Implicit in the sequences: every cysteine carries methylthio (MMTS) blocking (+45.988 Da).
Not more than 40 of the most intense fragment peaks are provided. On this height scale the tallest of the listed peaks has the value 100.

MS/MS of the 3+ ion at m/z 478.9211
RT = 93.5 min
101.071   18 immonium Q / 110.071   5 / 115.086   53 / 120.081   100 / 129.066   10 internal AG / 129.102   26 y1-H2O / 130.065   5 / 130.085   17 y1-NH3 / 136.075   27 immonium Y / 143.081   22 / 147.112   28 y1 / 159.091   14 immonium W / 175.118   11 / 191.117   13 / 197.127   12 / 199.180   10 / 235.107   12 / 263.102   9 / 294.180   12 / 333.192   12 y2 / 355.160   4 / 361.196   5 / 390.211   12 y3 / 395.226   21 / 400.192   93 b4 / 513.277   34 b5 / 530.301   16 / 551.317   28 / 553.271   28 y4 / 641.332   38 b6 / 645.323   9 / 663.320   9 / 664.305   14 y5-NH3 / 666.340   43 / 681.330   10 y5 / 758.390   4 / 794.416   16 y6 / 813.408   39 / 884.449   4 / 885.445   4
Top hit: RAGDIQLQYGWK 0.99
Modifications: none; Monoisotopic mass: 1433.7415 Da; Error: -0.1 ppm; Intensity explained: 47%; Backbone bonds with an ion: 8 of 11; Neutral mass: 1433.741 Da; Order not shown by the fragments: R1-D4

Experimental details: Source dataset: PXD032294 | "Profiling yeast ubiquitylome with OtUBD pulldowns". This one is from Saccharomyces cerevisiae. Sample conditions: material: whole cell lysate, affinity pulldown eluate; medium: YPD; time: mid-exponential phase. The proteins were cleaved with trypsin. Instrument: Q Exactive.